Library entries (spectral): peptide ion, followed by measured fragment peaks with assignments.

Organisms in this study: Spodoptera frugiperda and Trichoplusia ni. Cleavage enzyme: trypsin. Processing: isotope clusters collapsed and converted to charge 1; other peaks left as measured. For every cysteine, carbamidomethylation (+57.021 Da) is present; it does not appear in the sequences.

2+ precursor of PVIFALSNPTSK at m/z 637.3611
110.072 ... 6
120.081 ... 7 immonium F
129.102 ... 9 y1-H2O
130.086 ... 5 y1-NH3
136.076 ... 21
143.073 ... 3
146.060 ... 5
147.113 ... 8 y1
169.076 ... 15
169.134 ... 86 a2
170.084 ... 22
171.092 ... 42
175.119 ... 8
181.052 ... 47
183.149 ... 3
185.092 ... 6
185.165 ... 3
191.082 ... 3
197.129 ... 89 b2
198.079 ... 100
213.087 ... 9
215.139 ... 11
219.113 ... 3
233.092 ... 8
233.165 ... 5
234.145 ... 7 y2
243.133 ... 3
250.119 ... 35
260.197 ... 3
261.158 ... 8
310.096 ... 5
310.212 ... 18 b3
326.170 ... 7
332.197 ... 6 internal-IFA
360.225 ... 3 internal-VIF
414.235 ... 8 y4-H2O
425.240 ... 6
432.245 ... 36 y4
456.318 ... 4
457.277 ... 3 b4
459.292 ... 3
486.748 ... 9
524.312 ... 3
538.251 ... 4
546.289 ... 7 y5
552.315 ... 3
574.321 ... 3
633.320 ... 13 y6
678.339 ... 3
689.368 ... 6
746.404 ... 11 y7
784.456 ... 21
791.424 ... 3
817.440 ... 17 y8
844.433 ... 5
918.479 ... 8
964.509 ... 20 y9
972.485 ... 16
996.536 ... 6
1003.493 ... 3
1029.511 ... 6
1030.500 ... 5
1047.521 ... 91
1077.593 ... 15 y10
Est. probability: 99%